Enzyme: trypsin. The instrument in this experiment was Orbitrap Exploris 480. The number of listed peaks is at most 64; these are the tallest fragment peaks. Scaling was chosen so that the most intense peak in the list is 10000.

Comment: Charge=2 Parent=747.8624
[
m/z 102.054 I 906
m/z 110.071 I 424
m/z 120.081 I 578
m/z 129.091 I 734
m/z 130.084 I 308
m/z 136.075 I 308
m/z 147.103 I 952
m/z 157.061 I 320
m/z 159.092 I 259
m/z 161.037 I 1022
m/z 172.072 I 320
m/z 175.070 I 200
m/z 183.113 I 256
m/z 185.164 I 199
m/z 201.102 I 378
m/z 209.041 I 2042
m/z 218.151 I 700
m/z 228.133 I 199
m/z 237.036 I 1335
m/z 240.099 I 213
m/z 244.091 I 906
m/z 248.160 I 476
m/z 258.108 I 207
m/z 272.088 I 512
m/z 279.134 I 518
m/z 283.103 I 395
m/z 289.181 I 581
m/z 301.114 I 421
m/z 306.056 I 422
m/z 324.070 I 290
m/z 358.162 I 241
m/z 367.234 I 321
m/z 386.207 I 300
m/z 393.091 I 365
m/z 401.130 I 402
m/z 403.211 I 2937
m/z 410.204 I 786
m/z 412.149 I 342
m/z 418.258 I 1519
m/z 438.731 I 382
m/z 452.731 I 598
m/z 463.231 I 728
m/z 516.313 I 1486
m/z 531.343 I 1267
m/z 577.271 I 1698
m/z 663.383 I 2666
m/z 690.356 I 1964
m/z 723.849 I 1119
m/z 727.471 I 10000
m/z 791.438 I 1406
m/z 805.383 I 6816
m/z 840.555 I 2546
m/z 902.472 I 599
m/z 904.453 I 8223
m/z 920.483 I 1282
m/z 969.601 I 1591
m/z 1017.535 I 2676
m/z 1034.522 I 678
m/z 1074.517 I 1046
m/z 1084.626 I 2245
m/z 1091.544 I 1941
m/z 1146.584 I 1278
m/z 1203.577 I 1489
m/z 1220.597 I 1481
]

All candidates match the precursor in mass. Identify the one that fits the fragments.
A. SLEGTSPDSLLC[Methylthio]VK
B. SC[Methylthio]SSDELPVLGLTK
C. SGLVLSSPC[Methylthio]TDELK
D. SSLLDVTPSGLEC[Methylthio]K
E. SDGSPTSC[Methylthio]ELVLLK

SC[Methylthio]SSDELPVLGLTK, labeled B.

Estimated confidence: very high, 99%
What each peak is: y2 (248.160) | y7 (727.471) | y8 (840.555) | y9 (969.601) | y10 (1084.626) | b2 (237.036) | b3 (324.070) | y1-NH3 (130.084) | b3-H2O (306.056) | b4-H2O (393.091) | a2 (209.041) | int(DEL) (358.162) | int(PVLG) (367.234) | immonium E (102.054)